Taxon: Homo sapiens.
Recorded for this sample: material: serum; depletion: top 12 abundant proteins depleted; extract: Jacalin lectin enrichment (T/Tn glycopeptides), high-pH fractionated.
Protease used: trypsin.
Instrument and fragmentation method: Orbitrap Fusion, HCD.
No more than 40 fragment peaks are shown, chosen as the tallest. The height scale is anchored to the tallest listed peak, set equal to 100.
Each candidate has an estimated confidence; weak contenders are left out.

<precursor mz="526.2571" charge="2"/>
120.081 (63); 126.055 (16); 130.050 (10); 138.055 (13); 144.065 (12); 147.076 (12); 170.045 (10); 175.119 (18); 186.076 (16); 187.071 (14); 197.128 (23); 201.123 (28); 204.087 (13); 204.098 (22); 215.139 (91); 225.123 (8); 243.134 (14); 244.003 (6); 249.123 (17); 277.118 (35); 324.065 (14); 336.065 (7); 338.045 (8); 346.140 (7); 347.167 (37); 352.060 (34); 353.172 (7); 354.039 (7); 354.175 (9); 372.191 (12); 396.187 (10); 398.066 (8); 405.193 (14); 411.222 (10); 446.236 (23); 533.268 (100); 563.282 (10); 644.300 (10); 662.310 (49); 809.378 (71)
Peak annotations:
| m/z | ion |
|---|---|
| 175.119 | y1 +R |
| 347.167 | y3 +GD |
| 446.236 | y4 +V |
| 533.268 | y5 +S |
| 662.310 | y6 +E |
| 809.378 | y7 +F |
| 405.193 | y7++ |
| 243.134 | b2 +EI |
| 644.300 | y6-H2O |
| 396.187 | y7-H2O++ |
| 225.123 | b2-H2O |
| 372.191 | b3-H2O |
| 215.139 | a2 |
| 249.123 | int FE-CO |
| 277.118 | int FE |
| 120.081 | Imm-F |
Best hit: EIFESVGDR (confidence 0.99)
Chemical formula: C45H70N12O17
Calculated mass: 1050.4982 Da
Intensity explained: 64%
Bond coverage: 6 of 8
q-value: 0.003
Species: Homo sapiens
Residues whose order the peaks leave open: E1-I2, G7-D8